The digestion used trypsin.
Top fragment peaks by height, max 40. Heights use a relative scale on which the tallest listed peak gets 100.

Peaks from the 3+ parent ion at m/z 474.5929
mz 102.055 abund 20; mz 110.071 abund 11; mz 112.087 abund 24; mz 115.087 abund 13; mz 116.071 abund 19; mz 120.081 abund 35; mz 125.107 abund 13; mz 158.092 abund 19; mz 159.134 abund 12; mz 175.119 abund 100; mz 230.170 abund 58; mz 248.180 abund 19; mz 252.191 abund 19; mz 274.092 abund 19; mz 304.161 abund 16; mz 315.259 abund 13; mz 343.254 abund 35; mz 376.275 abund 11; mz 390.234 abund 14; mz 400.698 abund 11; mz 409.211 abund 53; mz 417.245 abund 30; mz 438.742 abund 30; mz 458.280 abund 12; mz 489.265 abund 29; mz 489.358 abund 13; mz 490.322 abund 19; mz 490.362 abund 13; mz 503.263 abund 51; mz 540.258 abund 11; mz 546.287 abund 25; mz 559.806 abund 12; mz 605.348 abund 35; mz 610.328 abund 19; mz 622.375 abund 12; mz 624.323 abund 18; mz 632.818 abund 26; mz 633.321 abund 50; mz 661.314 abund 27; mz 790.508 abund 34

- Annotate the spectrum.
  175.119 → y1
304.161 → y2
417.245 → y3
546.287 → y4
661.314 → y5
409.211 → y6 2+
540.258 → y8 2+
343.254 → b1
490.322 → b2
605.348 → b3
438.742 → b5 2+
503.263 → b6 2+
559.806 → b7 2+
624.323 → b8 2+
158.092 → y1-NH3
400.698 → y6-NH3 2+
315.259 → a1
102.055 → imm. E
112.087 → imm. R-NH3
120.081 → imm. F
230.170 → intact tag

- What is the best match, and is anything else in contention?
  [+229.1629]-LFDRDEIER
Probability correct: 0.99

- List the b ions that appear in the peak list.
  b1, b2, b3, b5, b6, b7 and b8.

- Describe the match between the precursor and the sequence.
  The calculated m/z equals 474.5911; accordingly, the error equals +3.9 ppm.